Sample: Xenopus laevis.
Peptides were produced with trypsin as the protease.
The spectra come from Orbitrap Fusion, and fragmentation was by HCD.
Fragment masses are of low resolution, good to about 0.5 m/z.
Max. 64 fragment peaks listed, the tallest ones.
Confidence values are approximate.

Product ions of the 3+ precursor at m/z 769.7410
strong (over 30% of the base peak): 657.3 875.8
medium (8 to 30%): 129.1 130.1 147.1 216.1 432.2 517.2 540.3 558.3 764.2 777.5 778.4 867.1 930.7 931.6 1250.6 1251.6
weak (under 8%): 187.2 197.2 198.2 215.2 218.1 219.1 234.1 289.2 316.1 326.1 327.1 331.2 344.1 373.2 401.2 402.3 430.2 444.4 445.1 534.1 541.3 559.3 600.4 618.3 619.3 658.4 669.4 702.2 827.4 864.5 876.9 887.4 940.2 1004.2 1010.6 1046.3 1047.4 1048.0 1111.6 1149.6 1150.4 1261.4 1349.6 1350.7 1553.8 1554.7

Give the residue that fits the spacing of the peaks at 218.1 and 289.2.
The match is alanine (A): gap 71.1, residue mass 71.0.

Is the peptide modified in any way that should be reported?
No, none to report.

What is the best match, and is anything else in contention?
LTSKQPVGFVTFDNRAGAEAAK
Match probability: 0.99

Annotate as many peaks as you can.
129.1,y1-H2O
147.1,y1
187.2,a2
197.2,b2-H2O
215.2,b2
216.1,b4²⁺
218.1,y2
289.2,y3
401.2,y4-NH3
402.3,a4
430.2,b4
444.4,y9²⁺
540.3,b5-H2O
558.3,b5
559.3,b5 iso1
600.4,y7-NH3
777.5,y15²⁺
875.8,y17²⁺
887.4,y9
930.7,y18-H2O²⁺ or a9
1047.4,y20²⁺
1149.6,y11
1150.4,y11 iso1
1250.6,y12
1251.6,y12 iso1
1349.6,y13
1350.7,y13 iso1
1553.8,y15
1554.7,y15 iso1

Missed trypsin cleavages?
2, after K4 and R15.

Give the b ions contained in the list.
b2, b4 and b5.